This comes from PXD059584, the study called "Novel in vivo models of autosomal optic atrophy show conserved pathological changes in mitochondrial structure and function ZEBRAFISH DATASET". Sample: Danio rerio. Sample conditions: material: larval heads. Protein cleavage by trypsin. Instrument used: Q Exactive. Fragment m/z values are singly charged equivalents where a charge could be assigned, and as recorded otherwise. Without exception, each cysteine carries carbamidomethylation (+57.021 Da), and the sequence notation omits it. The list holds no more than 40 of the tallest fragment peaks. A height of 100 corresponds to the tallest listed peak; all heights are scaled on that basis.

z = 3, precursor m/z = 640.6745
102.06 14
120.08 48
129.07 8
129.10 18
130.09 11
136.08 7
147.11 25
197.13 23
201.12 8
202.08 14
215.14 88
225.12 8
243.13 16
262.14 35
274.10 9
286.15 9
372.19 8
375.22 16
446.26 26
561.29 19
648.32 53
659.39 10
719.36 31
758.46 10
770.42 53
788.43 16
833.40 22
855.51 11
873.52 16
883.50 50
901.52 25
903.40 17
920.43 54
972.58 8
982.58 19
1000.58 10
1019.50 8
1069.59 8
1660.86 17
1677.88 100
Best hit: EIFLRELVSNASDALDK
Conf.: 0.99
Lower-ranked matches: none
PTMs: none
Theoretical neutral mass: 1919.0000 Da
Mass error: +0.9 ppm
Bonds covered: 13 of 16
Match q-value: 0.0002
Organism: Danio rerio
Precursor neutral mass: 1919.002 Da
Order taken from the database: E1-I2, F3-R5
Peak annotations:
* 102.06 = a1
* 120.08 = imm. F
* 129.10 = y1-18
* 130.09 = y1-17
* 147.11 = y1
* 202.08 = int(SN)
* 215.14 = a2
* 225.12 = b2-18
* 243.13 = b2
* 262.14 = y2
* 274.10 = int(ASD)
* 286.15 = int(RE)
* 372.19 = b3-18
* 375.22 = y3
* 446.26 = y4
* 561.29 = y5
* 648.32 = y6
* 659.39 = b5
* 719.36 = y7
* 770.42 = b6-18
* 788.43 = b6
* 833.40 = y8
* 873.52 = a7
* 883.50 = b7-18
* 901.52 = b7
* 903.40 = y9-17
* 920.43 = y9
* 982.58 = b8-18
* 1000.58 = b8
* 1019.50 = y10
* 1660.86 = y15-17
* 1677.88 = y15